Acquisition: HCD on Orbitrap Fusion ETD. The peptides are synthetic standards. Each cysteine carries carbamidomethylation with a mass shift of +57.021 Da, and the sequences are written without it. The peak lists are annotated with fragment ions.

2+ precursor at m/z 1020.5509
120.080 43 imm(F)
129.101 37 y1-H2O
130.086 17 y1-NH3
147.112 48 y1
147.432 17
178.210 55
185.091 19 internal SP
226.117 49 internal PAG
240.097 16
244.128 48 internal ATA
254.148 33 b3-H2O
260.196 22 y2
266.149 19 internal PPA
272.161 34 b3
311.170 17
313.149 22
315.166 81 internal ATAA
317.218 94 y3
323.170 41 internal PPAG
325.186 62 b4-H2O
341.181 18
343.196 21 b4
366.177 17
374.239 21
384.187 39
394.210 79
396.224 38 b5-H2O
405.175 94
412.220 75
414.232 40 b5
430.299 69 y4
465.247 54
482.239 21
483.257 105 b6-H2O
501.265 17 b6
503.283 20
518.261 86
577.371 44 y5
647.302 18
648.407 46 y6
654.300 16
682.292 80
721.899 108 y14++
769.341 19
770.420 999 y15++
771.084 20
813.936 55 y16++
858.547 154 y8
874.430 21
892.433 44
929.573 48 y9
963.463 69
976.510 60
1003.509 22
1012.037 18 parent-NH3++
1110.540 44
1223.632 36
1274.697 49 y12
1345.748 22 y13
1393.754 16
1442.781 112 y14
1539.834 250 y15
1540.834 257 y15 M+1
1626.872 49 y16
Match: VATAASPPAGCQAPIAFLGLK - 99%
Modified residues: only the fixed ones
Formula: C92H150N24O26S
Explained intensity: 74%
Bond coverage: 15 of 20
Observed mass: 2039.087 Da
Peptide ends: one end was not made by the enzyme
Order taken from the database: V1-T3, G10-Q12, P14-I15